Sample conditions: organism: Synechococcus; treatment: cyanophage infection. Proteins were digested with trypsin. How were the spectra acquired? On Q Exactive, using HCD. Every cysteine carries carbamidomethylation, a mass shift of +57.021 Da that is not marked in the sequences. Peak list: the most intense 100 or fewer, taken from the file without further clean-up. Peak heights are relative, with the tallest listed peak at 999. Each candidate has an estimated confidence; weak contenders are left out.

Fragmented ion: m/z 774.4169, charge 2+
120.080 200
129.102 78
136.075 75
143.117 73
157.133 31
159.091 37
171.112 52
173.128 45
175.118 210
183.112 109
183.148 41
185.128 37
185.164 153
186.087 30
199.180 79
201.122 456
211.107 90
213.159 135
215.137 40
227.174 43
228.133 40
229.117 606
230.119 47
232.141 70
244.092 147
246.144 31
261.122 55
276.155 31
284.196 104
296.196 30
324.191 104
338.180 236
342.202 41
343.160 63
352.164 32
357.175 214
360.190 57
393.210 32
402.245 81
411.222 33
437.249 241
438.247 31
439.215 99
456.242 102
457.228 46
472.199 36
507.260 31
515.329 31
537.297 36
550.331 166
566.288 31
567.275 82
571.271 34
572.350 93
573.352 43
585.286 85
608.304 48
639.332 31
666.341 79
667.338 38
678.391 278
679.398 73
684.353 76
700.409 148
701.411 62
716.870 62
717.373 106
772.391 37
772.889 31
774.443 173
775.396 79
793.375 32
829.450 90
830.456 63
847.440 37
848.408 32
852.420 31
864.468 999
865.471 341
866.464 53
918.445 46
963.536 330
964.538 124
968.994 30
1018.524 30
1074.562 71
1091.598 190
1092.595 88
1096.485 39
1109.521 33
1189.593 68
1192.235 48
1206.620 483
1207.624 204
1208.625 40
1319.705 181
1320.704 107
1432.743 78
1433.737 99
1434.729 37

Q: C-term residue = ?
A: Arginine (R)

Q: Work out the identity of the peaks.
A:
175.118 y1
338.180 y2
437.249 y3
550.331 y4
678.391 y5
864.468 y6
963.536 y7
1091.598 y8
1206.620 y9
1319.705 y10
229.117 b2
342.202 b3
457.228 b4
585.286 b5
684.353 b6
847.440 y6-NH3
1074.562 y8-NH3
1189.593 y9-NH3
211.107 b2-H2O
324.191 b3-H2O
439.215 b4-H2O
567.275 b5-H2O
666.341 b6-H2O
852.420 b7-H2O
201.122 a2
185.164 internal VI-CO
213.159 internal VI
228.133 internal QV
244.092 internal DQ
343.160 internal DQV
357.175 internal IDQ
456.242 internal VIDQ
136.075 immonium Y
159.091 immonium W
230.119 b2 13C
679.398 y5 13C
865.471 y6 13C
964.538 y7 13C
1092.595 y8 13C
1207.624 y9 13C
1208.625 y9 13C2
1320.704 y10 13C

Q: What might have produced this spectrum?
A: EVIDQVWQIVYR
Confidence in the match: 0.99